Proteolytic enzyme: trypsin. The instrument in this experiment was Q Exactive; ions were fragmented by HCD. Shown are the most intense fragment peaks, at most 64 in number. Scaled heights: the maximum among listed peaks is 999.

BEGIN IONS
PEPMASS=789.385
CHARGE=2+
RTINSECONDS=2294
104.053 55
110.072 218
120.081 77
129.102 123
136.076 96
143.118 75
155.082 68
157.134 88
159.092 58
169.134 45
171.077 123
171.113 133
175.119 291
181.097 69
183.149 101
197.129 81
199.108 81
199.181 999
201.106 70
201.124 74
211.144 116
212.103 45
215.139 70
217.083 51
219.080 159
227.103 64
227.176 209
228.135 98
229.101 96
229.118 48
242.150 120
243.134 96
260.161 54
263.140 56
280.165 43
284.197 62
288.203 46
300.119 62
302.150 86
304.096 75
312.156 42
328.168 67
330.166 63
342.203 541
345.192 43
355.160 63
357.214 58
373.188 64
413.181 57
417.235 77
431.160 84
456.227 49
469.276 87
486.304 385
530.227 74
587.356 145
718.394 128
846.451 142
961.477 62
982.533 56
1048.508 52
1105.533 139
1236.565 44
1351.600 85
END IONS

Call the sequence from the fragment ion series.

The precursor is at m/z 789.385, its charge is 2+, and its neutral mass is 1576.755 Da.

y fragments, read from the C-terminus, starting with one water and one proton (19.018):
y1 175.119: +156.101 = R
y2 288.203: +113.084 = L/I
y4 486.304: +198.101 = a gap that could be P + T
y5 587.356: +101.052 = T
y6 718.394: +131.038 = M
y7 846.451: +128.057 = Q
y8 961.477: +115.026 = D
y9 1048.508: +87.031 = S
y10 1105.533: +57.025 = G
y11 1236.565: +131.032 = M
y12 1351.600: +115.035 = D
Delta (MH+ - last y): 226.16 = perhaps L/I + L/I

b ladder (N-terminus first), start = proton (1.007):
b2 227.176: +226.169 = perhaps L/I + L/I
b3 342.203: +115.027 = D

Putting the steps together: <226.169>DMGSDQMT<198.101>LR. This is not a full sequence. Leu and Ile weigh the same, so both are written L.

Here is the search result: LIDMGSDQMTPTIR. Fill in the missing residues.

226.169: LI, 226.168 by calculation
198.101: PT, 198.100 by calculation
The peptide's calculated mass is 1576.759 Da.

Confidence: confident
Peak annotations: 104.05 is immonium M, 171.11 is internal TP-28, 175.12 is y1, 181.10 is internal TP-18, 197.13 is internal TI-18, 199.11 is internal TP, 199.18 is a2, 201.12 is internal ID-28, 215.14 is internal TI, 227.18 is b2, 229.12 is internal ID, 288.20 is y2, 304.10 is internal DMG, 342.20 is b3, 469.28 is y4-17, 486.30 is y4, 587.36 is y5, 718.39 is y6, 846.45 is y7, 961.48 is y8, 1048.51 is y9, 1105.53 is y10, 1236.57 is y11, 1351.60 is y12